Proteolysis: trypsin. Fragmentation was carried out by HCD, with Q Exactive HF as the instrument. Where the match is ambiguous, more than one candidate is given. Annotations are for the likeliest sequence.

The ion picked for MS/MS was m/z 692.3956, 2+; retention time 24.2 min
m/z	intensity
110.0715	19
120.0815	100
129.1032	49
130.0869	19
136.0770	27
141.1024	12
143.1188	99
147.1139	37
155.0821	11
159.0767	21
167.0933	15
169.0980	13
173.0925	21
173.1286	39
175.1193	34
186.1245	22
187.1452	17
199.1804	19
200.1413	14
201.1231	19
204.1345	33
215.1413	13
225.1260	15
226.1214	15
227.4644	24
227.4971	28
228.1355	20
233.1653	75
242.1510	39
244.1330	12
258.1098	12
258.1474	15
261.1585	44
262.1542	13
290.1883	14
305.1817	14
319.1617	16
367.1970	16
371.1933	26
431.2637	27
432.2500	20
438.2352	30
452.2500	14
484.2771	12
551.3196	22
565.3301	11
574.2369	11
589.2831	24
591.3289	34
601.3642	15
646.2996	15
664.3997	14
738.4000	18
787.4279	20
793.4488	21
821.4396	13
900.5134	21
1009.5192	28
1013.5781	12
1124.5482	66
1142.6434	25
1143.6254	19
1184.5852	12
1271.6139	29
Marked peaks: 147.1139 (y1 +K) | 261.1585 (y2 +N) | 431.2637 (y4 +GL) | 601.3642 (y6 +AV) | 787.4279 (y7 +E[Carbamidomethyl]) | 900.5134 (y8 +L) | 1142.6434 (y10 +EL) | 242.1510 (b2 +IQ) | 371.1933 (b3 +E) | 484.2771 (b4 +L) | 129.1032 (y1-18) | 130.0869 (y1-17) | 244.1330 (y2-17) | 225.1260 (b2-17)
Peptide candidates: {"IQELLE[Carbamidomethyl]AVGLNK": "90%"}
PTMs: carbamidomethylation on E6
Theoretical neutral mass: 1382.7769 Da
Precursor error: -0.2 ppm
Matched intensity: 23%
Cleavages seen: 8 of 11
Observed mass: 1382.777 Da
Order not fixed by the main ion series: I1-Q2, A7-V8, G9-L10